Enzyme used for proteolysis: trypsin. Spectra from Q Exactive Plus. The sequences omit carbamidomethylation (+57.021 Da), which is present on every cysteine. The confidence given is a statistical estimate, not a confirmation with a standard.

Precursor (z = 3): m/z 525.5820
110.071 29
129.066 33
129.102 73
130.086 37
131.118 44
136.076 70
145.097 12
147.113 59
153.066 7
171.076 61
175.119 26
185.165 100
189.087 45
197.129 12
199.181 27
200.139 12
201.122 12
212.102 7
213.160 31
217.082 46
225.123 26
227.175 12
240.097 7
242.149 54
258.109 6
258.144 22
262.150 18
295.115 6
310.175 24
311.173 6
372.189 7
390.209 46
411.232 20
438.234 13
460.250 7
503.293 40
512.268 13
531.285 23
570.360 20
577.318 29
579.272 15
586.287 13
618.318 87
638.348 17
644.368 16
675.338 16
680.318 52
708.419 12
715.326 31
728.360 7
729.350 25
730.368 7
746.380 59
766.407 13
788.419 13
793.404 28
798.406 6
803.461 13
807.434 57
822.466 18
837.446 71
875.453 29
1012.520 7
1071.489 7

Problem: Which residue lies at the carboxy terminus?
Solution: Residue: lysine (K).

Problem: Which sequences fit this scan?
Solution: TDSTGTHSLYTTYK [99%]

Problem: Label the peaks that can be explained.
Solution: {"imm. H": 110.071, "y1-H2O": 129.102, "y1-NH3": 130.086, "imm. Y": 136.076, "y1": 147.113, "a2": 189.087, "b2": 217.082, "y2": 310.175, "y7 2+": 438.234, "y4": 512.268, "y5": 675.338, "y6": 788.419, "y7": 875.453, "y8": 1012.520}